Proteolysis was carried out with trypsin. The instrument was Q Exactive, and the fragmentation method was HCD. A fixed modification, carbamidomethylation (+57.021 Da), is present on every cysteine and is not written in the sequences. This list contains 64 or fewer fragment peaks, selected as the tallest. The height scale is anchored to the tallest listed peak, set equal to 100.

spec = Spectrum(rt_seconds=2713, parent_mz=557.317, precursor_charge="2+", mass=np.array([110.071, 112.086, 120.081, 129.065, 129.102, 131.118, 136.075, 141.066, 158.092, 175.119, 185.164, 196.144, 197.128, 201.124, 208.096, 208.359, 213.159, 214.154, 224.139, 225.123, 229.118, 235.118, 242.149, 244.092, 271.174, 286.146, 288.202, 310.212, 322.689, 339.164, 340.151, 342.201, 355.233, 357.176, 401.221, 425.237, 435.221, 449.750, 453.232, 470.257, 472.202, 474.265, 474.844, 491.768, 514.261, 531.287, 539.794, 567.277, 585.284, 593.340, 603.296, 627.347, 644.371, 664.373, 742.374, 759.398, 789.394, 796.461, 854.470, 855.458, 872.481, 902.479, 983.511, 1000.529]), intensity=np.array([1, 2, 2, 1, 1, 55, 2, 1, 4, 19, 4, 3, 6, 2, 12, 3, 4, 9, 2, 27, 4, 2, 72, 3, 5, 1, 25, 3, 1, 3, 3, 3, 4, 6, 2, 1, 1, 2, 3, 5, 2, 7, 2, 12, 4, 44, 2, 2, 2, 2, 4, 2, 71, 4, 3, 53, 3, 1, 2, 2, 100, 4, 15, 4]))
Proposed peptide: LQLDLGGELR
Confidence in the match: confident
Share of listed intensity explained: 78%; Cleavages seen: 7 of 9
Fragment matches: 112.09 [R-NH3 immonium] | 158.09 [y1-NH3] | 175.12 [y1] | 201.12 [LD-CO internal] | 214.15 [a2] | 224.14 [b2-H2O] | 225.12 [b2-NH3] | 229.12 [LD internal] | 242.15 [b2] | 244.09 [GGE internal] | 271.17 [y2-NH3] | 288.20 [y2] | 322.69 [y6++] | 342.20 [LDL internal] | 355.23 [b3] | 357.18 [QLD internal] | 453.23 [b4-NH3] | 470.26 [b4] | 474.27 [y4] | 491.77 [y9-H2O++] | 514.26 [y5-NH3] | 531.29 [y5] | 627.35 [y6-NH3] | 644.37 [y6] | 742.37 [y7-NH3] | 759.40 [y7] | 854.47 [y8-H2O] | 855.46 [y8-NH3] | 872.48 [y8] | 983.51 [y9-NH3]